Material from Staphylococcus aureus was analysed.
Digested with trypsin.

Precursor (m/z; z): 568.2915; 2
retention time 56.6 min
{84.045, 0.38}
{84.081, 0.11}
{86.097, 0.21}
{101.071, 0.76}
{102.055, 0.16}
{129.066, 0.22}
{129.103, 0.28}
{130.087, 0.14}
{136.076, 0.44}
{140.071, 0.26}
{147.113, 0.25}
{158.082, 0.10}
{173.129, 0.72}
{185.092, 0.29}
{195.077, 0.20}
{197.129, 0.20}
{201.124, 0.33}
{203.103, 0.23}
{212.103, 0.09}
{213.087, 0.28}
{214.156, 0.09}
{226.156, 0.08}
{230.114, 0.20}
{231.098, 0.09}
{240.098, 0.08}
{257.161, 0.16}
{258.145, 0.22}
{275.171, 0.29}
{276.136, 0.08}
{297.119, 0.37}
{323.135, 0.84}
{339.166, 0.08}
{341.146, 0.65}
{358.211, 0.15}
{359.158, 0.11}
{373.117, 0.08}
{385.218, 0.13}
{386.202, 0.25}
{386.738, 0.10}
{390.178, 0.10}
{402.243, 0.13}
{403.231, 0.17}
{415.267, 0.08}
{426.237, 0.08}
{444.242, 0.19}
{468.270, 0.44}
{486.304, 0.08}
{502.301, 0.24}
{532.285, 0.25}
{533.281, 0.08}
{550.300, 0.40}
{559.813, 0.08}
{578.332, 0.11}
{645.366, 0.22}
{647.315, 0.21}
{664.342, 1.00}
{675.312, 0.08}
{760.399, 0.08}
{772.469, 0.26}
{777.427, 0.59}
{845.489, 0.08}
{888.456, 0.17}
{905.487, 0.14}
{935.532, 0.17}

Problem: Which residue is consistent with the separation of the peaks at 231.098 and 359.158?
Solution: Gap: 128.060 | Match: glutamine (Q) | Residue mass: 128.059

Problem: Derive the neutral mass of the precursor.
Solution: It comes to 1134.568 Da, via (m/z − 1.00728) × 2.

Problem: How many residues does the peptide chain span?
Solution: Residues: 9.

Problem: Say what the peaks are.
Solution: 147.113: y(1), 275.171: y(2), 403.231: y(3), 550.300: y(4), 664.342: y(5), 777.427: y(6), 905.487: y(7), 231.098: b(2), 359.158: b(3), 129.103: y(1)-18, 130.087: y(1)-17, 257.161: y(2)-18, 258.145: y(2)-17, 385.218: y(3)-18, 386.202: y(3)-17, 532.285: y(4)-18, 647.315: y(5)-17, 760.399: y(6)-17, 888.456: y(7)-17, 213.087: b(2)-18, 341.146: b(3)-18, 102.055: a(1), 203.103: a(2), 390.178: internal-NFQ, 84.045: Imm-E-18, 84.081: Imm-K-17, 86.097: Imm-L/I, 101.071: Imm-Q

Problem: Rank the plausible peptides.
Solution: ETQINFQQK, secure, 99%
Apparently also in the isolation window: SLYGTKKPKN, charge 2, m/z 568.33; its peaks: 201.124: b(2), 358.211: y(3), 486.304: y(4), 772.469: y(7), 935.532: y(8)